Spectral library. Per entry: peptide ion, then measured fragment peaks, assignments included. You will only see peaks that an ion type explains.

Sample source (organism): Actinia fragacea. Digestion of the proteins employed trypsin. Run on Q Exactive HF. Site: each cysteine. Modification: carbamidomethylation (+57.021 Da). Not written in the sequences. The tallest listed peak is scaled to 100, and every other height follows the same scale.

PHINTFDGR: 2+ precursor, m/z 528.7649
110.071 31 immonium H
112.087 2 immonium R-NH3
120.081 5 immonium F
158.092 3 y1-NH3+
175.118 8 y1+
207.123 15 a2+
215.113 2 y2-NH3+
223.155 18 internal-HI-CO
228.134 2 internal-IN
232.140 49 y2+
235.118 100 b2+
251.150 12 internal-HI
330.139 2 y3-NH3+
347.165 2 y3+
348.202 6 b3+
462.246 2 b4+
471.234 1 y8-H2O++
480.237 40 y8++
494.234 3 y4+
520.254 2 p-NH3++
595.284 9 y5+
692.297 5 y6-NH3+
709.324 56 y6+
805.385 3 y7-NH3+
822.408 78 y7+
825.387 3 b7+
959.464 9 y8+
Confidence: 99%